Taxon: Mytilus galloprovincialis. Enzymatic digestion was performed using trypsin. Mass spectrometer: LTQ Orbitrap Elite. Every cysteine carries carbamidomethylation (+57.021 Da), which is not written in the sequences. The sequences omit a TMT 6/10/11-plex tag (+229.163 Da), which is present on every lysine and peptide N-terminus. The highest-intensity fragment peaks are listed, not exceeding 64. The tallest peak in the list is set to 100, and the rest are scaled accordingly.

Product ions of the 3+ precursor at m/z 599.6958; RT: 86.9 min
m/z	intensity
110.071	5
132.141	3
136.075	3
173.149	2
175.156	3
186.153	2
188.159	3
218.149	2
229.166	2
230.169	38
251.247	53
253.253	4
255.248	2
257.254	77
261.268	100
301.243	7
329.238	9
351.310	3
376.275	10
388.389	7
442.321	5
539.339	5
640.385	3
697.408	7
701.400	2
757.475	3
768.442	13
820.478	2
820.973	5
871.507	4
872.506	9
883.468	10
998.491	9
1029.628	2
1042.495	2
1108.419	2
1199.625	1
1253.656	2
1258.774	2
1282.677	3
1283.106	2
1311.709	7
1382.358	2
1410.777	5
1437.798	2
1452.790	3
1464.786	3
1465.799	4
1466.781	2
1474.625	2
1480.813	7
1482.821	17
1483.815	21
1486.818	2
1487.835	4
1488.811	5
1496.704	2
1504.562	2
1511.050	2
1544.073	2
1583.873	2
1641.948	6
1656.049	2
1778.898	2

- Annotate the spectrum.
  376.275 y1+ +K, 539.339 y2+ +Y, 640.385 y3+ +T, 697.408 y4+ +G, 768.442 y5+ +A, 883.468 y6+ +D, 998.491 y7+ +D, 329.238 b1+ +V, 442.321 b2+ +I, 1029.628 b5+ +KDD, 301.243 a1+, 136.075 Imm-Y, 230.169 intact tag

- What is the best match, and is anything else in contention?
  VIKDDAGTYK (0.99)

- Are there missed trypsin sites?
  The peptide has 1, after K3.

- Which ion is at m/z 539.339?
  m/z 539.339: y2+, the last 2 residues (YK), charge 1+.

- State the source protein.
  Neural cell adhesion molecule (MGAL_10B029499, A0A8B6EE91), residues 274 to 283.

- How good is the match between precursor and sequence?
  Computed m/z 599.6957, giving +0.2 ppm error.